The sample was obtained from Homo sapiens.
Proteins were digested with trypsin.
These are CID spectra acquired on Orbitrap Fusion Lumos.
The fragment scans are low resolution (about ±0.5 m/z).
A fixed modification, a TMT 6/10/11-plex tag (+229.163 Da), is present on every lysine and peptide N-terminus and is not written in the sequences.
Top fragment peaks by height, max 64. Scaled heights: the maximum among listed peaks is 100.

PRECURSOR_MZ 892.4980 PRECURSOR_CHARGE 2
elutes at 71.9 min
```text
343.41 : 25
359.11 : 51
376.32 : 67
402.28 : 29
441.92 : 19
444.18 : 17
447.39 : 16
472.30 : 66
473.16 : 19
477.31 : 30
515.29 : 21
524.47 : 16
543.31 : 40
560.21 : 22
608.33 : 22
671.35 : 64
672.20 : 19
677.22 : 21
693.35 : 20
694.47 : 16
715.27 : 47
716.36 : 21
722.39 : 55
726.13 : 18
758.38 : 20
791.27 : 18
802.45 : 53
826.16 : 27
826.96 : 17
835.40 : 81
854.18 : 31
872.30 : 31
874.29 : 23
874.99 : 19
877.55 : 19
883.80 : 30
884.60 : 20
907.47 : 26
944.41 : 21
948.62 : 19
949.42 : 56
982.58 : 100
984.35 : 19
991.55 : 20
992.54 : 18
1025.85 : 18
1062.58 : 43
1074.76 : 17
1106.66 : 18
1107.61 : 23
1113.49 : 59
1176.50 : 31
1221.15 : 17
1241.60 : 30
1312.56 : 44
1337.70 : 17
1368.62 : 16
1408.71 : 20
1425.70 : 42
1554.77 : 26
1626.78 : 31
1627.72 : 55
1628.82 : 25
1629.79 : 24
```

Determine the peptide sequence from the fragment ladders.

The precursor at m/z 892.4980 with charge 2+ has a neutral mass of 1782.981 Da.

The y ions, taken from the C-terminus, build up from water plus a proton (19.018):
y1 376.32: +357.30 = K(+229.16)
y2 477.31: +100.99 = T
y3 608.33: +131.02 = M
y4 722.39: +114.06 = N
y5 835.40: +113.01 = L/I
y6 982.58: +147.18 = F
y7 1113.49: +130.91 = M
y8 1241.60: +128.11 = Q
y9 1312.56: +70.96 = A
y10 1425.70: +113.14 = L/I
Difference between MH+ and the last y ion: 358.29 = E with the terminal +229.16

b series, N-terminal end first, starting from the mass of a proton (1.007):
b1 359.11: +358.10 = E with the terminal +229.16
b2 472.30: +113.19 = L/I
b3 543.31: +71.01 = A
b4 671.35: +128.04 = Q
b5 802.45: +131.10 = M
b6 949.42: +146.97 = F
b7 1062.58: +113.16 = L/I
b8 1176.50: +113.92 = N
b10 1408.71: +232.21 = perhaps C + E, or M + T (order unknown)
Taking water and the last b ion from MH+ leaves 357.27 = K(+229.16)

Sequence matched: EIAQMFLNMTK (theoretical mass 1782.978 Da). Caveat: nothing in these steps tells L from I.

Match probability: 99%
Fragment matches: 376.32 (y1), 477.31 (y2), 608.33 (y3), 722.39 (y4), 835.40 (y5), 982.58 (y6), 1113.49 (y7), 1241.60 (y8), 1312.56 (y9), 1425.70 (y10), 359.11 (b1), 472.30 (b2), 543.31 (b3), 671.35 (b4), 802.45 (b5), 949.42 (b6), 1062.58 (b7), 1176.50 (b8), 1408.71 (b10), 444.18 (a2), 515.29 (a3), 883.80 (precursor-H2O 2+), 473.16 (b2 isotope), 672.20 (b4 isotope)